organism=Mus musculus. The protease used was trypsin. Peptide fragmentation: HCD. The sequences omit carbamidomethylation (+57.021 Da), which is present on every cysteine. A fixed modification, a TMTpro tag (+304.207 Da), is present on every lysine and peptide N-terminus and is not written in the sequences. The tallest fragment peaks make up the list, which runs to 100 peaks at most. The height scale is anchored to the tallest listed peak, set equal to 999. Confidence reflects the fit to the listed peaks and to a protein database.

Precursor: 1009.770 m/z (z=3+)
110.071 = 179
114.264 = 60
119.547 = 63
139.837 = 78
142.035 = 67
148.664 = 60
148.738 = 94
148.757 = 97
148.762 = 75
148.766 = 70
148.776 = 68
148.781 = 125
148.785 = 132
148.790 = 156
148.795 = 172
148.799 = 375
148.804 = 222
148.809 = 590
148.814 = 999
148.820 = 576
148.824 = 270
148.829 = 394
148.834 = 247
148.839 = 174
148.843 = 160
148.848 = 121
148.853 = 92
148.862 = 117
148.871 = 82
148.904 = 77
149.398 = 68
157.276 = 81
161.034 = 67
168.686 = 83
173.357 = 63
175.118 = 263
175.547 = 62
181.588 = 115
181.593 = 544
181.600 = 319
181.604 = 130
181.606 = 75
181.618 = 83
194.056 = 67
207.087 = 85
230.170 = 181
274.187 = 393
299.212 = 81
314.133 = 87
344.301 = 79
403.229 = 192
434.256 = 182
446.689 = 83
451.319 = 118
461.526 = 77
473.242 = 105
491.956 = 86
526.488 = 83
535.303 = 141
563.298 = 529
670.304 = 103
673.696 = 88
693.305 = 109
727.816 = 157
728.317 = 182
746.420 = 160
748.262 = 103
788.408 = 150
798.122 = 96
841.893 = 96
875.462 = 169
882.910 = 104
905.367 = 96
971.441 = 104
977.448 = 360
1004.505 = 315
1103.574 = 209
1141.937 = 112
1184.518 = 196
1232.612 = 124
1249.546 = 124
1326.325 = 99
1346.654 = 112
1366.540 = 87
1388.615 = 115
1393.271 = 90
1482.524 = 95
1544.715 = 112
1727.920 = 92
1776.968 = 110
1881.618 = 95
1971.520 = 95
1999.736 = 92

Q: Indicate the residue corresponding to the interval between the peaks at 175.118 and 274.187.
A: With a residue mass of 99.068, valine (V) matches the gap of 99.069.

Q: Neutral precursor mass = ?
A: 3026.288 Da, i.e. (m/z − 1.00728) × 3.

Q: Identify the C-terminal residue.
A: Arginine (R)

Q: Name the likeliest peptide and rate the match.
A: EEPQGCAGDHS(+79.97)ENEVEEMVIEVR
Confidence in the match: 99%
Other candidates: none

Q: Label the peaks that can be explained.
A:
110.07  immonium H
175.12  y1
274.19  y2
403.23  y3
434.26  b1
473.24  internal-EMVI
535.30  a2
563.30  b2
693.31  b10^2
727.82  b11-H3PO4^2
728.32  b11-H3PO4^2 iso1
746.42  y6
788.41  b4
875.46  y7
1004.51  y8
1103.57  y9
1232.61  y10
1346.65  y11
1544.72  y13-H3PO4

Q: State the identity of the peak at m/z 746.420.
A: The ion y6 accounts for m/z 746.420: the last 6 residues (MVIEVR), charge 1+.

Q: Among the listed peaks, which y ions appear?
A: y1, y2, y3, y6, y7, y8, y9, y10 and y11.